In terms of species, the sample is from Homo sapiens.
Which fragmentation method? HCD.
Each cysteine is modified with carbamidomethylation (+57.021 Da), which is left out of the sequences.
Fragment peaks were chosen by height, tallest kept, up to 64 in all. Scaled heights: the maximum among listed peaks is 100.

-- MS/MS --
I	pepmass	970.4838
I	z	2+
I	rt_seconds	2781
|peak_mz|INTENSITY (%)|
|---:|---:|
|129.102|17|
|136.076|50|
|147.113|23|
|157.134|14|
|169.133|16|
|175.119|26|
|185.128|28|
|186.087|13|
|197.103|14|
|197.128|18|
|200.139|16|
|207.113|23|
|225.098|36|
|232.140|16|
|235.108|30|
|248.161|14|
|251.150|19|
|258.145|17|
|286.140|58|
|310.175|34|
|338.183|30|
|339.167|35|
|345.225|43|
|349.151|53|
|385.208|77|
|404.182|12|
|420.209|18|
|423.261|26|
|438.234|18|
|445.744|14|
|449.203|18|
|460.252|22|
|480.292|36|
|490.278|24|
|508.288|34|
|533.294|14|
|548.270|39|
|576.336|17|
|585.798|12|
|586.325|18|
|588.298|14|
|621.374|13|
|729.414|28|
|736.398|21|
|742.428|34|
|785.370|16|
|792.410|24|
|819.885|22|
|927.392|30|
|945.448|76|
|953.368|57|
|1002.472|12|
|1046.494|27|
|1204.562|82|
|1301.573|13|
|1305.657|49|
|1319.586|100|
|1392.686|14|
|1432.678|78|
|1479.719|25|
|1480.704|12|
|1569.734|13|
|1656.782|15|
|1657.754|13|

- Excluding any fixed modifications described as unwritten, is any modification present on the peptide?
  None.

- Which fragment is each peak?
  175.119 = y1+ +R, 232.140 = y2+ +G, 345.225 = y3+ +I, 460.252 = y4+ +D, 945.448 = y8+, 1046.494 = y9+ +T, 1204.562 = y11+ +GT, 1319.586 = y12+ +D, 1432.678 = y13+ +L, 1569.734 = y14+ +H, 785.370 = y14++, 185.128 = b2+ +AL, 508.288 = b5+ +VSH, 621.374 = b6+ +L, 736.398 = b7+ +D, 1480.704 = b14+, 1301.573 = y12-H2O+, 819.885 = y15-H2O++, 490.278 = b5-H2O+, 157.134 = a2+, 480.292 = a5+, 286.140 = internal-LDG, 338.183 = internal-SHL

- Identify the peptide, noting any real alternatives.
  ALVSHLDGTTPVCEDIGR
ID confidence: 0.99

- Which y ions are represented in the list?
  y1, y2, y3, y4, y8, y9, y11, y12, y13 and y14.